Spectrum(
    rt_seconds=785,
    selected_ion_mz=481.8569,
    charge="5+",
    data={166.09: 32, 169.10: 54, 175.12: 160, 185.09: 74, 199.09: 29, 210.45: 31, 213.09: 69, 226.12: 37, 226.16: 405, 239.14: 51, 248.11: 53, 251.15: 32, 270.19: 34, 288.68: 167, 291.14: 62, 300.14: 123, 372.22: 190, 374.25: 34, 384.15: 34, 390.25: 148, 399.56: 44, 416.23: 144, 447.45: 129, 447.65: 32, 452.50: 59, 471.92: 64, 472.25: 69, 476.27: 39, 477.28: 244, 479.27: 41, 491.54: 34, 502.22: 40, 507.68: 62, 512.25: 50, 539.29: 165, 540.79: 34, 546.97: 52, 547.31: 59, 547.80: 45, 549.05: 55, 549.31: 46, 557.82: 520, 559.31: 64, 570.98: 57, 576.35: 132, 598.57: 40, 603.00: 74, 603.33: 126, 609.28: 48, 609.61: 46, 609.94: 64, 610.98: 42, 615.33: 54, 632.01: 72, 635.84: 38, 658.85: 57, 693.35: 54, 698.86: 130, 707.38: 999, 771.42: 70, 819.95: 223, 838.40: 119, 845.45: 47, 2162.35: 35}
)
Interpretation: PDGNKSPAPKPSDLRPGDVSSKR
Estimated confidence: 0.99
PTMs: none
Calculated mass: 2404.2459 Da
Bonds covered: 14 of 22
Assigned peaks:
internal PA	169.10
y1	175.12
a2	185.09
b2	213.09
internal PK	226.16
y4 2+	239.14
b5-NH3 2+	248.11
internal LR	270.19
y5 2+	288.68
b6-H2O 2+	291.14
b6 2+	300.14
y10 3+	372.22
b4	384.15
y3	390.25
y13 3+	471.92
internal SDLR	472.25
y4	477.28
b5	512.25
y15 3+	546.97
y15 3+ iso1	547.31
y10-NH3 2+	549.31
y10 2+	557.82
y5-NH3	559.31
y5	576.35
y17 3+	603.00
y17 3+ iso1	603.33
y18 3+	632.01
y12 2+	658.85
y13-NH3 2+	698.86
y13 2+	707.38
y14 2+	771.42
y15 2+	819.95
y8	845.45

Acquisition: Sample origin: Homo sapiens. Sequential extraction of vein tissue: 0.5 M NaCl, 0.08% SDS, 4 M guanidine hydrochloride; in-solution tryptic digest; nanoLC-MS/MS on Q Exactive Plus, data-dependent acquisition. Note that fragmentation was by HCD.